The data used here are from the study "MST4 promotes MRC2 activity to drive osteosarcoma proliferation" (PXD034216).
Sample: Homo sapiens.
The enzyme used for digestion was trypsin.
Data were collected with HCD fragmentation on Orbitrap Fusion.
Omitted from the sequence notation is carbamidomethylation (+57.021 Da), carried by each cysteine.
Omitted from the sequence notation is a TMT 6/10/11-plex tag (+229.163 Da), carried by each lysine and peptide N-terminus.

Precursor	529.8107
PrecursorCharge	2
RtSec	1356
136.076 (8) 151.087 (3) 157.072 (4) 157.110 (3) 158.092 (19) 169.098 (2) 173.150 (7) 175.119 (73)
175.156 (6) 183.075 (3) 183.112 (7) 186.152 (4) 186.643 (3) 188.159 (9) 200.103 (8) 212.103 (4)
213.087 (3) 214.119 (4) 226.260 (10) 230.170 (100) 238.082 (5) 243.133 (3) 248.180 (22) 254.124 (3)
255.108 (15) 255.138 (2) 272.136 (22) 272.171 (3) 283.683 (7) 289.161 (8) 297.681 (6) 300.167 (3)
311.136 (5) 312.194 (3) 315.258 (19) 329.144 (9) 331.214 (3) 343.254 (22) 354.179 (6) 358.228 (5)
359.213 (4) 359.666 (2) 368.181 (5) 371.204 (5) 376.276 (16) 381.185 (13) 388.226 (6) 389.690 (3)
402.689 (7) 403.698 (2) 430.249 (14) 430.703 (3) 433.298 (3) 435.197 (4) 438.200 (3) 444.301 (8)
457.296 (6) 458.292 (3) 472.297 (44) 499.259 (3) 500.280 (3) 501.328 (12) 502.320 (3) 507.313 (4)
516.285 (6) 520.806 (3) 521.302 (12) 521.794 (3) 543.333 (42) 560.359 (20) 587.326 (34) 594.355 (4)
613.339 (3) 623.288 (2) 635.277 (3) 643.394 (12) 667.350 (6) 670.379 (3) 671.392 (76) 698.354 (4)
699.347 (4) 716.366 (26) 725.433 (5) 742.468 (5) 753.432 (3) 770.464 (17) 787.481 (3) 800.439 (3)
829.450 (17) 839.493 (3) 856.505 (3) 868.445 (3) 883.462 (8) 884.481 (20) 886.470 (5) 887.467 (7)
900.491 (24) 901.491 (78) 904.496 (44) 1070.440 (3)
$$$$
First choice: LEAQVNR, 0.99
Calculated monoisotopic mass: 1057.6083 Da
Bonds covered: 6 of 6
Order not shown by the fragments: none
Assignments: 230.170 cleaved tag | 671.392 b4 | 175.119 y1 | 472.297 b2 | 543.333 b3 | 587.326 y5 | 716.366 y6 | 343.254 b1 | 272.136 y2-NH3 | 315.258 a1 | 158.092 y1-NH3 | 770.464 b5 | 521.302 precursor-NH3++ | 643.394 a4 | 329.144 int EAQ | 444.301 a2 | 289.161 y2 | 516.285 y4 | 388.226 y3 | 742.468 a5 | 371.204 y3-NH3 | 311.136 int EAQ-H2O | 699.347 y6-NH3 | 698.354 y6-H2O | 499.259 y4-NH3 | 520.806 precursor-H2O++ | 753.432 b5-NH3 | 157.110 y1-H2O